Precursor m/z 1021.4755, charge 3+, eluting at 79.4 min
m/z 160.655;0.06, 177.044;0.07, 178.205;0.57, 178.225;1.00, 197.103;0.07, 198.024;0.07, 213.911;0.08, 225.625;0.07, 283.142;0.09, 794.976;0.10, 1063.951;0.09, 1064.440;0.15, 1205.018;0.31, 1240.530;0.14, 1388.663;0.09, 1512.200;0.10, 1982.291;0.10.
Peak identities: 1205.018 y(21)(2+), 1240.530 y(22)(2+), 283.142 int. PGQ, 1388.663 y(12), 1063.951 y(18)(2+)
Putative peptide: LLLGWAPGQPFSSC[Carbamidomethyl]C[Carbamidomethyl]PDTGK[GG]TQDEGAR (prob. 0.60); or other (prob. 0.40)
Measured neutral mass: 3061.405 Da

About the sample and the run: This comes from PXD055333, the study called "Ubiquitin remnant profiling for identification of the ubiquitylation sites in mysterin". Sample species: Homo sapiens. Sample details: strain: HEK293T; material: cells; genotype: mysterin RING finger mutant (H4014N) overexpression; extract: K-ε-GG ubiquitin remnant peptide enrichment. Proteolysis: trypsin. Acquisition: HCD on Orbitrap Fusion Lumos.